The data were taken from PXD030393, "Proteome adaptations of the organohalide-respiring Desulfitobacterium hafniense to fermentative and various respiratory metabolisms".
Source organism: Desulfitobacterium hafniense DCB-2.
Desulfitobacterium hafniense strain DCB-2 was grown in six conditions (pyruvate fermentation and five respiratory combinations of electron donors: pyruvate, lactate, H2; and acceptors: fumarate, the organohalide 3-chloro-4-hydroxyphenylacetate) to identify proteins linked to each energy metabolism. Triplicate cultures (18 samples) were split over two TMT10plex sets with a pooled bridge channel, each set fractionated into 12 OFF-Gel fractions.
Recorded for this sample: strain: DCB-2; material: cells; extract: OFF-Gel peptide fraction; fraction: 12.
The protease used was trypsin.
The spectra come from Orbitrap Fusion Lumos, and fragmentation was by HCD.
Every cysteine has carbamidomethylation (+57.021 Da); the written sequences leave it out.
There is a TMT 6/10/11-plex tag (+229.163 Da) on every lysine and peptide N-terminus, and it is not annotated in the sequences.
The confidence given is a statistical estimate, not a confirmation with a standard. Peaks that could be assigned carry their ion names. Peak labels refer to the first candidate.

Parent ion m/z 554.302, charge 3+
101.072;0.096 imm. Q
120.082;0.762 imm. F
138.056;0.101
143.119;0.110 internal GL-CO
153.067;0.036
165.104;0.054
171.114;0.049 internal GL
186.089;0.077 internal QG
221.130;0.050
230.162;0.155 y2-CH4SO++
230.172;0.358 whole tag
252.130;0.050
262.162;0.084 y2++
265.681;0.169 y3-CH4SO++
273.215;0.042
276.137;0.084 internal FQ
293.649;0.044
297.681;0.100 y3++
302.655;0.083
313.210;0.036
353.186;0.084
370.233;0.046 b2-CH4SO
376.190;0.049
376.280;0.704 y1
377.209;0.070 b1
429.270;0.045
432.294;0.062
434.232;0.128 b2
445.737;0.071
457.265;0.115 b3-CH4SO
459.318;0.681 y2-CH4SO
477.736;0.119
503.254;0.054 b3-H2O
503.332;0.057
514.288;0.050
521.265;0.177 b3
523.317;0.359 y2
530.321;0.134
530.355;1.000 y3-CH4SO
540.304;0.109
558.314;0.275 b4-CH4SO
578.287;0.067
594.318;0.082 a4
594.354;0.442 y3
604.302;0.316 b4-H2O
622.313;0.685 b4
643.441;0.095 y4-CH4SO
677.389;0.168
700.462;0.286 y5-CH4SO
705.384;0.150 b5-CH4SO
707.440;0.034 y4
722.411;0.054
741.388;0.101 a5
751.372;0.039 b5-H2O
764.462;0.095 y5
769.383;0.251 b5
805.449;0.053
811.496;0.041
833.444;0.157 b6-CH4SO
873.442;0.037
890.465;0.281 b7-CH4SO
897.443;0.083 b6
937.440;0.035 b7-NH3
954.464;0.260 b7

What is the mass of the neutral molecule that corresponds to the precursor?
Take the m/z, subtract 1.00728, multiply what remains by 3, and you get 1659.884 Da.

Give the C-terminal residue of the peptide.
Lysine [K].

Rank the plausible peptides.
M[+15.9949]GSTFQGLAM[+15.9949]K (secure)

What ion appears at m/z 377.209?
At m/z 377.209 the ion is b1, which denotes the first residue (M), charge 1+.

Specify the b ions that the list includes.
b1, b2, b3, b4, b5, b6 and b7.

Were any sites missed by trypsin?
There are none.